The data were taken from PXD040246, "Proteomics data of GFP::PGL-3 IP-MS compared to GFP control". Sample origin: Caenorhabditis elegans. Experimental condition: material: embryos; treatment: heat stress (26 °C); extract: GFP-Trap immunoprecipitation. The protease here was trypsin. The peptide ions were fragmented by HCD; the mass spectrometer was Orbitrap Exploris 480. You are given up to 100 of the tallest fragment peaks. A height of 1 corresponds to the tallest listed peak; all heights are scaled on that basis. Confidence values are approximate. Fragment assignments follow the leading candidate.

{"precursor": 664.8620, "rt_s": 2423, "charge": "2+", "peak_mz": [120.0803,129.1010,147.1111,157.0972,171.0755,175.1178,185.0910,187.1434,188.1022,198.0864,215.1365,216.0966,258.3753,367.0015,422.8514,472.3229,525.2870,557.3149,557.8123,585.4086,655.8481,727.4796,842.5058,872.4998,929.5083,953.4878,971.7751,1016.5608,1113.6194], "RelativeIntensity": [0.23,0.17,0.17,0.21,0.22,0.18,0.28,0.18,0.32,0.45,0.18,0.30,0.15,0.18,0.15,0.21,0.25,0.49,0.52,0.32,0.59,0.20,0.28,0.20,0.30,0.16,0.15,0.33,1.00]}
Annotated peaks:
int. SP-CO 157.0972
y1 175.1178
int. SP 185.0910
a2 188.1022
b2-H2O 198.0864
b2 216.0966
y4 472.3229
y11++ 557.3149
y11++ isotope 557.8123
y5 585.4086
parent-H2O++ 655.8481
y7 727.4796
y8 842.5058
y10 1016.5608
y11 1113.6194
Peptide candidates:
1. QSPSSDAALIALR 0.99
PTMs: none; Monoisotopic mass: 1327.7096 Da; Mass error: -0.1 ppm; Share of listed intensity explained: 68%; Bond coverage: 7 of 12; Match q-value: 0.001; Precursor neutral mass: 1327.709 Da